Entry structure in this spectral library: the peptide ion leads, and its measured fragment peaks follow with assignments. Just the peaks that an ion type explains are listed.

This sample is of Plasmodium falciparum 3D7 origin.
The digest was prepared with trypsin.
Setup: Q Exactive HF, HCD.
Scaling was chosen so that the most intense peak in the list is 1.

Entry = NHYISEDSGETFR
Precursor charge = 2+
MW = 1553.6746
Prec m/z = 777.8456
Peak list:
110.072   0.28 immonium H | 120.081   0.08 immonium F | 136.076   0.12 immonium Y | 175.119   0.13 y(1)
224.113   0.10 a(2) | 235.082   0.63 b(2)-17 | 252.109   1.00 b(2) | 273.133   0.04 internal-HY-28
301.129   0.05 internal-HY | 305.163   0.04 y(2)-17 | 322.186   0.05 y(2) | 397.161   0.10 b(3)-18
398.144   0.16 b(3)-17 | 415.172   0.41 b(3) | 423.234   0.05 y(3) | 528.260   0.05 b(4)
696.332   0.31 y(6) | 726.318   0.04 b(6)-18 | 811.354   0.09 y(7) | 940.398   0.09 y(8)
1027.429   0.50 y(9) | 1140.517   0.41 y(10) | 1303.587   0.39 y(11)
$$$$
Posterior probability: 99%

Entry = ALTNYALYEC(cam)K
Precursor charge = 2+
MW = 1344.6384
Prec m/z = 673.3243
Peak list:
102.055   0.08 immonium E | 129.102   0.40 y(1)-18 | 130.086   0.16 y(1)-17 | 133.043   0.09 immonium C(cam)
136.076   0.42 immonium Y | 147.113   0.29 y(1) | 157.133   1.00 a(2) | 185.128   0.61 b(2)
197.129   0.14 internal-LT-18 | 215.139   0.09 internal-LT | 216.098   0.36 internal-TN | 235.107   0.08 internal-YA
250.118   0.10 internal-NY-28 | 268.166   0.11 b(3)-18 | 278.114   0.11 internal-NY | 286.175   0.09 b(3)
289.131   0.10 y(2)-18 | 293.113   0.09 internal-YE | 307.143   0.81 y(2) | 348.191   0.10 internal-YAL
349.150   0.13 internal-NYA | 379.160   0.16 internal-TNY | 418.175   0.33 y(3)-18 | 436.184   0.24 y(3)
450.197   0.09 internal-TNYA | 453.141   0.08 internal-YEC(cam) | 599.248   0.51 y(4) | 617.282   0.08 b(6)-17
712.335   0.32 y(5) | 765.355   0.09 y(6)-18 | 783.373   0.42 y(6) | 946.431   0.18 y(7)
1060.472   0.10 y(8) | 1161.529   0.12 y(9)
$$$$
Posterior probability: 99%

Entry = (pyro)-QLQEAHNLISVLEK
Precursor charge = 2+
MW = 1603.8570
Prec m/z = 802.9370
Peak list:
129.102   0.77 y(1)-18 | 130.086   0.49 y(1)-17 | 147.112   0.93 y(1) | 197.129   0.27 a(2)
215.138   0.31 internal-LE-28 | 242.150   0.20 internal-LQ | 243.134   0.23 internal-LE | 258.109   0.29 internal-QE
258.144   0.73 y(2)-18 | 276.155   0.55 y(2) | 353.180   0.60 b(3) | 389.239   0.66 y(3)
482.222   0.37 b(4) | 488.303   0.21 y(4) | 526.803   0.30 y(9)^2 | 575.334   0.45 y(5)
688.419   0.25 y(6) | 690.318   0.48 b(6) | 915.538   0.47 y(8) | 917.446   1.00 b(8)
1030.522   0.75 b(9) | 1052.615   0.28 y(9) | 1099.544   0.88 b(10)-18 | 1117.559   0.29 b(10)
1198.602   0.62 b(11)-18
$$$$
Posterior probability: 99%

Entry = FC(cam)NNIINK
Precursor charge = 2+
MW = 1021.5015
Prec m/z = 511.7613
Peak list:
84.081   0.13 immonium K-17 | 86.097   0.37 immonium L/I | 87.056   0.08 immonium N | 120.081   1.00 immonium F
129.102   0.20 y(1)-18 | 130.087   0.07 y(1)-17 | 133.044   0.05 immonium C(cam) | 147.113   0.12 y(1)
200.138   0.02 internal-NI-28 | 228.134   0.04 internal-NI | 229.094   0.11 internal-NN | 243.144   0.03 y(2)-18
244.130   0.05 y(2)-17 | 261.156   0.21 y(2) | 275.081   0.06 internal-C(cam)N | 280.110   0.03 a(2)
308.106   0.07 b(2) | 342.178   0.13 internal-NNI | 374.240   0.11 y(3) | 389.124   0.09 internal-C(cam)NN
487.325   0.02 y(4) | 502.209   0.06 internal-C(cam)NNI | 536.193   0.03 b(4) | 601.370   0.02 y(5)
698.386   0.02 y(6)-17 | 715.413   0.07 y(6) | 875.440   0.05 y(7)
$$$$
Posterior probability: 90%